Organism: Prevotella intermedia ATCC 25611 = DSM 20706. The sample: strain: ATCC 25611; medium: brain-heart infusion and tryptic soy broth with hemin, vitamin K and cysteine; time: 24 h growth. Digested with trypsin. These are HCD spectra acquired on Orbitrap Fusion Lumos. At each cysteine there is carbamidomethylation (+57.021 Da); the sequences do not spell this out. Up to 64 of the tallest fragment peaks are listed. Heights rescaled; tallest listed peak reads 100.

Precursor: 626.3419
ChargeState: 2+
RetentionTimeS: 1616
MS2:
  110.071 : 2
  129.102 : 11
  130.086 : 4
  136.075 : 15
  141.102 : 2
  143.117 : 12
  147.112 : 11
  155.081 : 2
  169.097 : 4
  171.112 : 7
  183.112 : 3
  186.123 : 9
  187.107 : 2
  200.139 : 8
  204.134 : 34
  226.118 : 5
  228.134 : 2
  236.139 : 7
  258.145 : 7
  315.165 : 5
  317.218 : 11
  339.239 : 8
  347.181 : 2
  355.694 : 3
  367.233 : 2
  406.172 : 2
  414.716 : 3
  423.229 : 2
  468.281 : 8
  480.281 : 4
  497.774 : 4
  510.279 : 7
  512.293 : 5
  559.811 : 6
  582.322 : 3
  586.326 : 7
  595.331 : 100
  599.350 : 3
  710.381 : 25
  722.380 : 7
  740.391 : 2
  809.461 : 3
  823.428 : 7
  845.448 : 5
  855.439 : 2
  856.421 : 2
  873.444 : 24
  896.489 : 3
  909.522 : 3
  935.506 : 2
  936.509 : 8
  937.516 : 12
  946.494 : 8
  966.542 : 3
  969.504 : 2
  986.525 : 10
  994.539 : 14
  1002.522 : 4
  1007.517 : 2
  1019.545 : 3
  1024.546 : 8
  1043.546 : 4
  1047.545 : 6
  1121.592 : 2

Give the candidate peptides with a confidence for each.
NIQRPLSQGPAA
Reliability: 0.99
Runners-up: n/a

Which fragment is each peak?
200.14 (a2); 228.13 (b2); 258.15 (y3); 315.17 (y4); 497.77 (b9 2+); 512.29 (b4); 722.38 (y8-H2O); 740.39 (y8); 809.46 (b7); 896.49 (y9); 909.52 (a8); 937.52 (b8); 966.54 (a9); 994.54 (b9); 1007.52 (y10-NH3); 1024.55 (y10)

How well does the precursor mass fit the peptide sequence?
Calculation gives m/z 626.3438, hence an error of -3.1 ppm.

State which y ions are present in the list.
y3, y4, y8, y9 and y10.